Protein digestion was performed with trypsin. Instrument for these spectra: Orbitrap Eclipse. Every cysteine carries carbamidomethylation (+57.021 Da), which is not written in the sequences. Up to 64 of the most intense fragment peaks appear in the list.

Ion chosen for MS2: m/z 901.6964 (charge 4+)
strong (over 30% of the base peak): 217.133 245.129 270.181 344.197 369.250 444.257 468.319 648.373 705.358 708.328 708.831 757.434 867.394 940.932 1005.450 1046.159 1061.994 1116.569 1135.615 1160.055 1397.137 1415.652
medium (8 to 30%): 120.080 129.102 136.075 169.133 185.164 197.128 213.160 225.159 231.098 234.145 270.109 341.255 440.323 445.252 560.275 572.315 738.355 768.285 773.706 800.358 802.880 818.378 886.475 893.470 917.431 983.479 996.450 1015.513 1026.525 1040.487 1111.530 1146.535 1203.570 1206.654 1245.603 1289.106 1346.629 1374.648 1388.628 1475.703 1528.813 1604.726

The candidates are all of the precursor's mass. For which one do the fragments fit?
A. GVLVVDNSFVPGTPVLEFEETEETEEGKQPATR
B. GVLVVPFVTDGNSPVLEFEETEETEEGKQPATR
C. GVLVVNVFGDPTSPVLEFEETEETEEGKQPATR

Answer: B

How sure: very high
What each peak is:
- imm. F, 120.080
- a2, 129.102
- int VP-CO, 169.133
- int VL-CO, 185.164
- int VP, 197.128
- int VL, 213.160
- int PF-CO, 217.133
- int ET, 231.098
- y6³⁺, 234.145
- int PF, 245.129
- b3, 270.181
- a4, 341.255
- int VPF, 344.197
- b4, 369.250
- a5, 440.323
- y4, 444.257
- b5, 468.319
- int PFVTD, 560.275
- y5, 572.315
- y18³⁺, 708.328
- y13²⁺, 738.355
- y7, 757.434
- y20³⁺, 773.706
- y14²⁺, 802.880
- y15²⁺, 867.394
- y8, 886.475
- y16²⁺, 940.932
- y17-H2O²⁺, 996.450
- y17²⁺, 1005.450
- y9, 1015.513
- y28³⁺, 1046.159
- y18²⁺, 1061.994
- y19²⁺, 1111.530
- y10, 1116.569
- y20²⁺, 1160.055
- y21²⁺, 1203.570
- y11, 1245.603
- y23²⁺, 1289.106
- y24²⁺, 1346.629
- y12, 1374.648
- y25-NH3²⁺, 1388.628
- y25²⁺, 1397.137
- y13, 1475.703
- y14, 1604.726